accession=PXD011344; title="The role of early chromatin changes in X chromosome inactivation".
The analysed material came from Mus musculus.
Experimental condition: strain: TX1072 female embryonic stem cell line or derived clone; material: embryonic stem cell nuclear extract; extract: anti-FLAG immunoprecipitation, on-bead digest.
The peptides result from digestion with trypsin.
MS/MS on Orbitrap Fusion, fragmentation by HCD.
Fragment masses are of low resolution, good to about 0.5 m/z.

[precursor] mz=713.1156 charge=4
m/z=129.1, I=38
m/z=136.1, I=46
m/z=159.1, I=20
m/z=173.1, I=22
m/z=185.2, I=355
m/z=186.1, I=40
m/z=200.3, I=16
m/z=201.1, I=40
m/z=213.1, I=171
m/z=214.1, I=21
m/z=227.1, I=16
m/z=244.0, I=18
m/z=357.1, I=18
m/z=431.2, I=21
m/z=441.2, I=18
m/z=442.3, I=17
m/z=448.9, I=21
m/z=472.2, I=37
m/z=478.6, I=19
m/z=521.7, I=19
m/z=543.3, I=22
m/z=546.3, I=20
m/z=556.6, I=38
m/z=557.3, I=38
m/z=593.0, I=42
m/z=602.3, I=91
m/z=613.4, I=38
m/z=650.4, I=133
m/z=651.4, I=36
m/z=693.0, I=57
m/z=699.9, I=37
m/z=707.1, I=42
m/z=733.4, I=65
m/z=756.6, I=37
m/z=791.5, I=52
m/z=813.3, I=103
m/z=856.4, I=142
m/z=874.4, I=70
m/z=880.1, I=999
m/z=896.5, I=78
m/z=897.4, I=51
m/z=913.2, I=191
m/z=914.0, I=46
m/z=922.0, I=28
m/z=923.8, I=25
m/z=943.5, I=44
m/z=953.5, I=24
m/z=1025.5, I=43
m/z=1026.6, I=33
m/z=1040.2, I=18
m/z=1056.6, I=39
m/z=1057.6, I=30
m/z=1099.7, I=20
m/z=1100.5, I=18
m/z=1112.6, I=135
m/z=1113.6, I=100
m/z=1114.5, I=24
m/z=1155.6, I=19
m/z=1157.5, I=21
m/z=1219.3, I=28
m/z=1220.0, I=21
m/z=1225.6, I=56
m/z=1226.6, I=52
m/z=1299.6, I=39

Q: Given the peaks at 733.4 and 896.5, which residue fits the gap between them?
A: For a gap of 163.1, the match is tyrosine (Y), with residue mass 163.1.

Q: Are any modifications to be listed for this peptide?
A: Nope.

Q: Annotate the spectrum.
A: 431.2 -> y4+, 733.4 -> y7+, 896.5 -> y8+, 448.9 -> y8++, 1112.6 -> y10+, 1225.6 -> y11+, 791.5 -> y14++, 1219.3 -> y22++, 856.4 -> y23+++, 880.1 -> y24+++, 213.1 -> b2+, 1155.6 -> b11+, 756.6 -> b14++, 129.1 -> y1-H2O+, 185.2 -> a2+, 1056.6 -> a10+, 602.3 -> y6+ or a6+, 813.3 -> y22+++ or b15++, 913.2 -> b17++ or y25+++, 136.1 -> immonium Y, 897.4 -> y8+ isotope, 1113.6 -> y10+ isotope, 1226.6 -> y11+ isotope

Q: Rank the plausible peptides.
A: IVAECNAVRQALQDLLSEYMGNAGRK (0.99)

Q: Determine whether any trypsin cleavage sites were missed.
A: 2, after R9 and R25.

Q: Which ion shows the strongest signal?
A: The signal at m/z 880.1 corresponds to y24+++, namely the last 24 residues (AECNAVRQALQDLLSEYMGNAGRK), charge 3+.

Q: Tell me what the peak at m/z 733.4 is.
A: That peak, m/z 733.4, is y7+: the last 7 residues (MGNAGRK), charge 1+.

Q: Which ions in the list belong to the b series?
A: b2, b11 and b14.